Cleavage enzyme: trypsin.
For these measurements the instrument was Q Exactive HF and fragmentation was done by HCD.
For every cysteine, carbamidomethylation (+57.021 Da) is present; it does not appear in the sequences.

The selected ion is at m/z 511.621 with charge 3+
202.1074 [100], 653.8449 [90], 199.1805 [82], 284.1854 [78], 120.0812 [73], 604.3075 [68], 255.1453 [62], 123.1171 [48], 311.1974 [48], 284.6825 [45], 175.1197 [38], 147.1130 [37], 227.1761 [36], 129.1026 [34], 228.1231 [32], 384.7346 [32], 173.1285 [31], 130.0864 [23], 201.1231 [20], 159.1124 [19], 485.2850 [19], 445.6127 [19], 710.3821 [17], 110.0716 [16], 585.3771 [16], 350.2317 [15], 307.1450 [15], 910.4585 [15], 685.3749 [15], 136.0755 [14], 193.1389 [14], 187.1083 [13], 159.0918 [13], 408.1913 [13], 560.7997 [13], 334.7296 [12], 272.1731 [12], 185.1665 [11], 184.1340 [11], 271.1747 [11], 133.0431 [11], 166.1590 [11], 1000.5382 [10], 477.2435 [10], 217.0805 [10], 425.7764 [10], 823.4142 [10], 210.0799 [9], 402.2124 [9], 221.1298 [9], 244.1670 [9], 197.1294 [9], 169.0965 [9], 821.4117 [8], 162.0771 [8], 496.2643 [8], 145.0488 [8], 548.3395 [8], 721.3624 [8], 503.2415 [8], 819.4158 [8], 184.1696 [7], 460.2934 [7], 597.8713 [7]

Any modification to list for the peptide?
Negative.

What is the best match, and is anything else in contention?
1) LLVSAGDRVTITCK [confident]

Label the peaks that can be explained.
147.11 is y1, 307.15 is y2, 408.19 is y3, 560.80 is y10²⁺, 604.31 is y11²⁺, 653.84 is y12²⁺, 710.38 is y13²⁺, 227.18 is b2, 129.10 is y1-H2O, 130.09 is y1-NH3, 199.18 is a2, 133.04 is imm C(cam)

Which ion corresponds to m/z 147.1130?
That peak, m/z 147.1130, is y1: the last residue (K), charge 1+.

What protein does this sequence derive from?
Immunoglobulin kappa variable 6-32 (Igkv6-32, A0A140T8N9), residues 31 to 44 (shared; other genes: 1).